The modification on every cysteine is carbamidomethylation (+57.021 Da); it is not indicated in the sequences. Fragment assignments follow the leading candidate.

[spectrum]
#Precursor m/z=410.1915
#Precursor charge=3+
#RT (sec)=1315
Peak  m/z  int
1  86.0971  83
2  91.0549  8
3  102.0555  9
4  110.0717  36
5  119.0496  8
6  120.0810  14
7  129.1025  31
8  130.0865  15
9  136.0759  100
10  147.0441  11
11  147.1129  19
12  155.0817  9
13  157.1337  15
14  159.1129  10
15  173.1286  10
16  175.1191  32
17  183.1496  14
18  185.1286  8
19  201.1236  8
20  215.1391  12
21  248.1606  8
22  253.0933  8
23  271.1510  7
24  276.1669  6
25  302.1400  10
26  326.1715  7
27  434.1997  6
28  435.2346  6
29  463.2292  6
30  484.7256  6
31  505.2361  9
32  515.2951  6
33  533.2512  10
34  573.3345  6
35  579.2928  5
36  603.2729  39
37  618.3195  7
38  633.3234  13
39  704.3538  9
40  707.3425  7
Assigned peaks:
immonium L/I	86.0971
immonium E	102.0555
immonium H	110.0717
immonium Y	136.0759
y1	175.1191
internal DH	253.0933
y5^2+	302.1400
internal PID	326.1715
internal PIDH	463.2292
y8^2+	484.7256
y9^2+	533.2512
y5	603.2729
Proposed peptides:
1. YPIDHPESDR | strong, 90%
Mods: none; Backbone bonds with an ion: 4 of 9; Neutral mass: 1227.553 Da

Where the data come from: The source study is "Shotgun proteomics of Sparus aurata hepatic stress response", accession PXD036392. Sample origin: Sparus aurata. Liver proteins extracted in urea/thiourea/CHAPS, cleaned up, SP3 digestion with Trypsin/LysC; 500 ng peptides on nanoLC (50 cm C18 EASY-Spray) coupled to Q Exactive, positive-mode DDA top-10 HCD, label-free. The sample: material: liver; trial: hypoxia; time: 48 h. Digestion was done with trypsin. For these measurements the instrument was Q Exactive.